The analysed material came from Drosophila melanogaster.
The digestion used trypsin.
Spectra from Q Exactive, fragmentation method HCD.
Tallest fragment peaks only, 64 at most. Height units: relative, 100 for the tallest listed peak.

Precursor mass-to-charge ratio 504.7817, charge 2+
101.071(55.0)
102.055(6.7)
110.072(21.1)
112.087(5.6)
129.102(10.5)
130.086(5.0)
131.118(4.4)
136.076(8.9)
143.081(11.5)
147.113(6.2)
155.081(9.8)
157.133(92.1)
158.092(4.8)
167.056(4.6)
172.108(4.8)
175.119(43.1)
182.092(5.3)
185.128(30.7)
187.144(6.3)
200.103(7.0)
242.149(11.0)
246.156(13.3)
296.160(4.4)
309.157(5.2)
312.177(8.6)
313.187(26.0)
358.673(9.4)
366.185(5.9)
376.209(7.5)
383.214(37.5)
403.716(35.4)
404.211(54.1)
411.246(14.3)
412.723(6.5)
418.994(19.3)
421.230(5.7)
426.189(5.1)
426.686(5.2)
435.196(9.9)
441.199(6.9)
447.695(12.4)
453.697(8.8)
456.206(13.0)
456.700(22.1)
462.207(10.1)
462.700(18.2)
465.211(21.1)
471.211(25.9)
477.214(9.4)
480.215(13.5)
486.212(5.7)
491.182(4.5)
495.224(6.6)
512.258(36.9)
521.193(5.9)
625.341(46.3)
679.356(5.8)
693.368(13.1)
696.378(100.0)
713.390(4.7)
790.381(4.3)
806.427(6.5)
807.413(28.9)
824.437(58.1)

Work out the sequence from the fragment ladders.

The precursor at m/z 504.7817, charge 2+, has a neutral mass of 1007.549 Da.

y ladder (C-terminus first), start = water + proton (19.018):
y1 175.119: +156.101 = R
y2 246.156: +71.037 = A
y3 383.214: +137.058 = H
y4 512.258: +129.044 = E
y5 625.341: +113.083 = L/I
y6 696.378: +71.037 = A
y7 824.437: +128.059 = Q
The gap from the last y ion to the whole peptide (MH+) is 184.12, which corresponds to maybe A + L/I; order not shown

b ions, from the N-terminus, starting at a proton (1.007):
b2 185.128: +184.121 = maybe A + L/I; order not shown
b3 313.187: +128.059 = Q

From these steps alone: [184.121]QALEHAR. Mass does not tell L from I, so L stands for either.

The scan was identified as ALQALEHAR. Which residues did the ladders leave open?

AL weighs 184.121, for the gap of 184.121.
Whole peptide: calculated 1007.551 Da, measured 1007.549.

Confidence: 99%
Marked peaks:
| m/z | ion |
|---|---|
| 175.119 | y1 |
| 246.156 | y2 |
| 383.214 | y3 |
| 512.258 | y4 |
| 625.341 | y5 |
| 696.378 | y6 |
| 824.437 | y7 |
| 412.723 | y7 2+ |
| 185.128 | b2 |
| 313.187 | b3 |
| 158.092 | y1-NH3 |
| 366.185 | y3-NH3 |
| 679.356 | y6-NH3 |
| 806.427 | y7-H2O |
| 807.413 | y7-NH3 |
| 403.716 | y7-H2O 2+ |
| 404.211 | y7-NH3 2+ |
| 296.160 | b3-NH3 |
| 157.133 | a2 |
| 172.108 | internal QA-CO |
| 200.103 | internal QA |
| 242.149 | internal LQ |
| 101.071 | immonium Q |
| 102.055 | immonium E |
| 110.072 | immonium H |
| 112.087 | immonium R-NH3 |